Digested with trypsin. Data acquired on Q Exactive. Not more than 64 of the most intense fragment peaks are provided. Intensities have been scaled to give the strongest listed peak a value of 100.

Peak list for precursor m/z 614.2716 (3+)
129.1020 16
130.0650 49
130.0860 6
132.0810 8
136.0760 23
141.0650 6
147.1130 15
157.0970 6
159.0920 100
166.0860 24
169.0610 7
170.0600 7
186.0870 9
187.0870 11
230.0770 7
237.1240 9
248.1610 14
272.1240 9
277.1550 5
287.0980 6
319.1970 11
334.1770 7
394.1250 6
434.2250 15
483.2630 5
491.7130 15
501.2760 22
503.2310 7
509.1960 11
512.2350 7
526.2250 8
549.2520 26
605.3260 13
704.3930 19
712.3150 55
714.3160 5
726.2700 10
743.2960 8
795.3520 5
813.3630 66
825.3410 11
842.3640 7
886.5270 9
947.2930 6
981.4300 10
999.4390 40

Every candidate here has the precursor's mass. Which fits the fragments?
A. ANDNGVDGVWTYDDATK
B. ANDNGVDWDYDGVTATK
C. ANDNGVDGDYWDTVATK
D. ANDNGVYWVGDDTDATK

Candidate A. Series b and y, matched ions: 11 for A, 4 for B, 5 for C and 5 for D.

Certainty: confident
Interpreted peaks: 129.10 y1-H2O+; 130.09 y1-NH3+; 136.08 imm. Y; 147.11 y1+; 157.10 internal-GV; 159.09 imm. W; 169.06 b2-NH3+; 186.09 b2+; 230.08 internal-ND; 248.16 y2+; 272.12 internal-GVD; 287.10 internal-DNG; 319.20 y3+; 394.13 internal-YDD; 434.23 y4+; 491.71 y8-NH3++; 549.25 y5+; 712.32 y6+; 726.27 b8-NH3+; 743.30 b8+; 795.35 y7-H2O+; 813.36 y7+; 825.34 b9-NH3+; 842.36 b9+; 981.43 y8-H2O+; 999.44 y8+